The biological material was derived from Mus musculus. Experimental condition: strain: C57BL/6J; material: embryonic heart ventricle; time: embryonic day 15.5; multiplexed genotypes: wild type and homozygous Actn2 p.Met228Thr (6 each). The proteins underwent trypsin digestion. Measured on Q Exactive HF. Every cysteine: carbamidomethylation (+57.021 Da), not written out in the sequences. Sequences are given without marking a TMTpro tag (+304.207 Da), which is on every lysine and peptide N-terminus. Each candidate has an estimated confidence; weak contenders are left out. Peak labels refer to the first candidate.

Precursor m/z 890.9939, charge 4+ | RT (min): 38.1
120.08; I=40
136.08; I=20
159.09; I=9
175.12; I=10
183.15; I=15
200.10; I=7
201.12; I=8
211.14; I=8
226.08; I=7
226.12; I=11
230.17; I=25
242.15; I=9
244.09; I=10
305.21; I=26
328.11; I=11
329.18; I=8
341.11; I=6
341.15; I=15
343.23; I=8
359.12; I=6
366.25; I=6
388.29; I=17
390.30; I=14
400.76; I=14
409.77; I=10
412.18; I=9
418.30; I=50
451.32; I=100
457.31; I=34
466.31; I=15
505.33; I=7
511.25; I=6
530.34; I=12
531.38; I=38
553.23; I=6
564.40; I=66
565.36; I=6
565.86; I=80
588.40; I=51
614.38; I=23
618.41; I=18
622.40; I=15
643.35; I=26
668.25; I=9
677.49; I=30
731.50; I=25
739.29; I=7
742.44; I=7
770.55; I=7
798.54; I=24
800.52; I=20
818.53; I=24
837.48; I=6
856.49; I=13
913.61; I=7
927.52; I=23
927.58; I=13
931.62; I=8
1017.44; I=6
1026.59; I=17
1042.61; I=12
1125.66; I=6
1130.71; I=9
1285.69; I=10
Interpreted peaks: 451.32 is y1; 564.40 is y2; 588.40 is b3; 418.30 is b1; 120.08 is Imm-F; 531.38 is b2; 677.49 is y3; 305.21 is tag ion; 798.54 is b5; 390.30 is a1; 927.58 is b6; 1042.61 is b7; 1285.69 is b9; 770.55 is a5; 565.36 is y7-NH3 2+; 359.12 is int EDN; 341.11 is int EDN-H2O
Possible sequences:
#1 IIGPLEDNELFNQDDFHLLENIILK: probable
Theoretical neutral mass: 3559.9423 Da | Mass error: +1.2 ppm | Cleavages seen: 10 of 24 | Taxon: Mus musculus